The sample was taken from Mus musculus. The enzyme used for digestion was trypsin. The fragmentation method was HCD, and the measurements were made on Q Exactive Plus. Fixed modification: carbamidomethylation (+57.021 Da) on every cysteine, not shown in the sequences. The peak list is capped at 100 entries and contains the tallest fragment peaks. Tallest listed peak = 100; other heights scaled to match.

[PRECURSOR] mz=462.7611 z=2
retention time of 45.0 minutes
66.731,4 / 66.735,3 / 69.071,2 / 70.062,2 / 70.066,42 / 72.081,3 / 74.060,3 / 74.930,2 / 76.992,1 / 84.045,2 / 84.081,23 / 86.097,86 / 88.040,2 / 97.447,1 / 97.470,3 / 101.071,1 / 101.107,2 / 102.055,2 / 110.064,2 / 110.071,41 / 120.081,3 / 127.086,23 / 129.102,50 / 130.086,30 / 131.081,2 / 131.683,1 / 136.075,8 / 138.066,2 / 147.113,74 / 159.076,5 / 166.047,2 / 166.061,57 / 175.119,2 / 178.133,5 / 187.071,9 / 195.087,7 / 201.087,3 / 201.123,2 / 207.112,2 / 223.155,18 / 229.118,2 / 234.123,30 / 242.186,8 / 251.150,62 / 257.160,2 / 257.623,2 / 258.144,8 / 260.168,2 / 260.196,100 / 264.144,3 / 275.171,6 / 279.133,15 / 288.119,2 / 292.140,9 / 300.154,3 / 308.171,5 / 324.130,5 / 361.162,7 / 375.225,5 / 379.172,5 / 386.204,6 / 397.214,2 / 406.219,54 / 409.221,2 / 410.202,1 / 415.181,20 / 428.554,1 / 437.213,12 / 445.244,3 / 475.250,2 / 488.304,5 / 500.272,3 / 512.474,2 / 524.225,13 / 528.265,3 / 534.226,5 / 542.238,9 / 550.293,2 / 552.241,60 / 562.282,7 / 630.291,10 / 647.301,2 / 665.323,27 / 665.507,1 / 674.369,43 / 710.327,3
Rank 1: IHGEIDIK (confidence 0.99)
Mods: none
Monoisotopic mass: 923.5076 Da
Precursor error: +0.0 ppm
Bonds covered: 7 of 7
Protein match: Synapsin-1 (Syn1, O88935)
Location: 135-142
Residues the ladder does not order: none
Assignments: 147.113: y1; 260.196: y2; 375.225: y3; 488.304: y4; 674.369: y6; 406.219: y7 2+; 251.150: b2; 308.171: b3; 437.213: b4; 550.293: b5; 665.323: b6; 129.102: y1-H2O; 130.086: y1-NH3; 242.186: y2-H2O; 397.214: y7-H2O 2+; 223.155: a2; 409.221: a4; 159.076: internal-GE-CO; 187.071: internal-GE; 195.087: internal-HG; 201.123: internal-ID-CO; 229.118: internal-ID; 300.154: internal-GEI; 324.130: internal-HGE; 415.181: internal-GEID; 84.045: Imm-E-H2O; 84.081: Imm-K-NH3; 86.097: Imm-L/I; 88.040: Imm-D; 101.107: Imm-K; 102.055: Imm-E; 110.071: Imm-H